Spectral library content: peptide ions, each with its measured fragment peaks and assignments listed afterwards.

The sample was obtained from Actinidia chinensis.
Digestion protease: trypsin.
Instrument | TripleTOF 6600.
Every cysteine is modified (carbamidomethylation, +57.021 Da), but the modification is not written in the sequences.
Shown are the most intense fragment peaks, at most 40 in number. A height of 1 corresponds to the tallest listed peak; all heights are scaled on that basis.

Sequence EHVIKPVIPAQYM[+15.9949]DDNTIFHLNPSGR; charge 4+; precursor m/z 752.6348
129.101 0.19, 166.063 0.11, 221.100 0.11, 249.100 0.40 = b2-H2O, 267.110 0.40 = b2, 310.209 0.19, 313.150 0.15, 366.177 0.41 = b3, 390.714 0.16 = y7++, 416.223 0.24 = y4,
435.781 0.16, 436.277 0.12, 438.315 0.11, 444.785 0.16, 458.784 0.19 = b8++, 461.245 0.11 = b4-H2O, 479.260 0.27 = b4, 530.270 0.51 = y5, 643.351 0.26 = y6, 685.849 0.11 = y12++,
697.998 0.27 = y18+++, 698.326 0.46 = y18+++ isotope, 743.354 0.24 = y13++, 780.413 0.27 = y7, 803.468 0.22 = b7, 862.464 0.14, 890.408 0.57, 898.554 0.33 = b8-H2O, 899.573 0.11, 916.560 1.00 = b8,
927.479 0.57 = y8, 963.521 0.16, 1040.567 0.19 = y9, 1201.612 0.16, 1255.657 0.16 = y11, 1616.765 0.49, 1907.869 0.14, 1994.901 0.33 = y17, 2074.929 0.16 = y18-NH3, 2091.958 0.62 = y18
Assignment confidence: fairly confident
Close rivals: EHVIKPVIP[+15.9949]AQYMDDNTIFHLNPSGR [doubtful]

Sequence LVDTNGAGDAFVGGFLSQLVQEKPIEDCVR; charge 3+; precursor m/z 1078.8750
185.165 0.19 = a2, 213.160 0.10 = b2, 217.083 0.06 = int DT, 328.190 0.07 = b3, 429.234 0.06 = b4, 434.221 0.11 = y3, 442.159 0.06, 459.185 0.07, 543.278 0.09 = b5, 549.246 0.08 = y4,
572.268 0.06, 583.280 0.11 = b6-NH3, 600.292 0.06 = b6, 654.318 0.10 = b7-NH3, 671.333 0.13 = b7, 843.373 0.12 = b9, 888.425 0.53 = y7, 914.423 0.06 = b10, 1016.529 0.22 = y8, 1039.045 0.05,
1061.491 0.08 = b11, 1073.203 0.05 = prec-NH3+++, 1142.540 0.05 = b12-H2O, 1145.564 0.08 = y9, 1273.624 0.23 = y10, 1283.649 0.11, 1347.684 0.07, 1372.679 0.12 = y11, 2018.047 0.08 = y17, 2075.070 0.87 = y18,
2174.125 0.45 = y19, 2321.193 0.48 = y20, 2392.231 0.32 = y21, 2507.269 0.15 = y22, 2564.293 1.00 = y23, 2635.320 0.18 = y24, 2692.340 0.46 = y25, 2806.383 0.22 = y26, 3216.606 0.08, 3234.631 0.11 = prec
Assignment confidence: confident